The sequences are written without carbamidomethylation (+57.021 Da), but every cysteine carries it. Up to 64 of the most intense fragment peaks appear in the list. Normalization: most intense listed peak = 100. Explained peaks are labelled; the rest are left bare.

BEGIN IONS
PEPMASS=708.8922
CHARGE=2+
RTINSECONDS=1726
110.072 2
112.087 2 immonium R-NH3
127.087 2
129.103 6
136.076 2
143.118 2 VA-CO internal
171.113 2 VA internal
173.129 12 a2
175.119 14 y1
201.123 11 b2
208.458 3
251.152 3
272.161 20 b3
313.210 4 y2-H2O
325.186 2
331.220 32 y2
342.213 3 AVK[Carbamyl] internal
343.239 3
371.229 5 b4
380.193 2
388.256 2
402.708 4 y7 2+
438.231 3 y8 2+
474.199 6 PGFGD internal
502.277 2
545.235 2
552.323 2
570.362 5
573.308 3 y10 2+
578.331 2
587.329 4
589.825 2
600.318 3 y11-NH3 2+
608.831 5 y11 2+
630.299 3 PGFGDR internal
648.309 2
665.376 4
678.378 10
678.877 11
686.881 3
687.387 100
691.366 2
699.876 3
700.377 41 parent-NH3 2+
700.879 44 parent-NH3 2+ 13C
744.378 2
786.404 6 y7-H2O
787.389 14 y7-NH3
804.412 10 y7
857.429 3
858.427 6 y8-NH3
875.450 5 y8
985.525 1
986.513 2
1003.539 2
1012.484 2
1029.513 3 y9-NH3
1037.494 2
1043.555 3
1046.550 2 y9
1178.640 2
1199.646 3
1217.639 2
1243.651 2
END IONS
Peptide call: TVAVK[Carbamyl]APGFGDRR (0.90)
Calculated monoisotopic mass: 1415.7633 Da
Explained intensity: 56%
Backbone bonds with an ion: 7 of 12
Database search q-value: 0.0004

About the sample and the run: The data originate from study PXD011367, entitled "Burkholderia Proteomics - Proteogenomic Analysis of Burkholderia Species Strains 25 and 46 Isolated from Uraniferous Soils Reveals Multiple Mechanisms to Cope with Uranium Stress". The sample was prepared from Burkholderia sp. H5.7(2011). Sample conditions: strain: SRS-46; genome: SAMN08567954; material: cells; treatment: untreated (no uranium); dose: 0 µM uranium; time: 1 day; medium: 4 M medium with 0.04% yeast extract. enzyme=trypsin. Spectra were acquired on Q Exactive.